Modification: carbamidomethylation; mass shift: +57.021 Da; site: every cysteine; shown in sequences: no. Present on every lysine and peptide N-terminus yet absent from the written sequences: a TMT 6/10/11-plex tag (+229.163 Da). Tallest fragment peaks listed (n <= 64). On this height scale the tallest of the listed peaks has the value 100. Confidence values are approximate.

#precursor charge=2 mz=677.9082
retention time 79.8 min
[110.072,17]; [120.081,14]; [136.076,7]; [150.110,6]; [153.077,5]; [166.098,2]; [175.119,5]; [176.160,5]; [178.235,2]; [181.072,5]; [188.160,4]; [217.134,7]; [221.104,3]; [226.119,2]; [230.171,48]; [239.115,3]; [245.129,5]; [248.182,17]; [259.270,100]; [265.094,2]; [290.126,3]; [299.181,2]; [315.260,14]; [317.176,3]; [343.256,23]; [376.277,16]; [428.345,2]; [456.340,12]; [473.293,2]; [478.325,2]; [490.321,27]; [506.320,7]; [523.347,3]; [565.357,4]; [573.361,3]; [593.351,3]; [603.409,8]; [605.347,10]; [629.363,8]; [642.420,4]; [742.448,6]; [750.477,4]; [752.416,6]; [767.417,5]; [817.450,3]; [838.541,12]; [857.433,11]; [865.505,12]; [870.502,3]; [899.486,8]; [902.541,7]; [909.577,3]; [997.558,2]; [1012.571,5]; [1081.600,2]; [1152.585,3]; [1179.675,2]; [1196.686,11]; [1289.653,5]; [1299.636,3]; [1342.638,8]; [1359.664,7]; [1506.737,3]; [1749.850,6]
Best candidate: IIFFDNK, probability 99%
Chemical formula: C60[13C]8H105N11[15N]2O15
Precursor mass error: -3.2 ppm
Intensity explained: 38%
Bond coverage: 6 of 6
Precursor neutral mass: 1353.802 Da
Order not shown by the fragments: none
Annotated peaks: imm F 120.08 | intact tag 230.17 | a1 315.26 | b1 343.26 | y1 376.28 | a2 428.35 | b2 456.34 | y2-NH3 473.29 | y2 490.32 | b3 603.41 | y3 605.35 | b4 750.48 | y4 752.42 | b5 865.51 | y5 899.49 | y6 1012.57

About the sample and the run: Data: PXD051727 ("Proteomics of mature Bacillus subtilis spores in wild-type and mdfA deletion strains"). Sample origin: Bacillus subtilis PY79. The digest was prepared with trypsin. Spectrometer: Orbitrap Fusion.